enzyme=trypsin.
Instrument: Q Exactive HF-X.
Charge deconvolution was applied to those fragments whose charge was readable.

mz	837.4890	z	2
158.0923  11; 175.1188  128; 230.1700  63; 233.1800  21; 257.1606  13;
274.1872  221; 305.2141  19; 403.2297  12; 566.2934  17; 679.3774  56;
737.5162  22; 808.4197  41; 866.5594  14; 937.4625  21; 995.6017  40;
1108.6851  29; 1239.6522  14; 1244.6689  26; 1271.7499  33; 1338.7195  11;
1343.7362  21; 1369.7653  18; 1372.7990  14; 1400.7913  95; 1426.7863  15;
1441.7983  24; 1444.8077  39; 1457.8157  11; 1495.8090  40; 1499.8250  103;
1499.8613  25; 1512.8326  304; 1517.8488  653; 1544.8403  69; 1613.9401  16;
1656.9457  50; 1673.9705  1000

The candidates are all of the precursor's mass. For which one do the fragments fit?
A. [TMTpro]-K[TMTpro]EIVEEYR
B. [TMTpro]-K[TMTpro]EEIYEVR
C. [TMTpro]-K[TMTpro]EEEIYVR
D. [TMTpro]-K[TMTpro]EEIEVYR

Best fit: B
Matching the b and y ions to the spectrum gives 6 for A, 14 for B, 10 for C and 10 for D.

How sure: 0.99
Annotated peaks: 175.1188: y1 | 274.1872: y2 | 403.2297: y3 | 566.2934: y4 | 679.3774: y5 | 808.4197: y6 | 937.4625: y7 | 737.5162: b1 | 866.5594: b2 | 995.6017: b3 | 1108.6851: b4 | 1271.7499: b5 | 1400.7913: b6 | 1499.8613: b7 | 158.0923: y1-17 | 257.1606: y2-17 | 1372.7990: a6 | 1673.9705: precursor | 305.2141: whole tag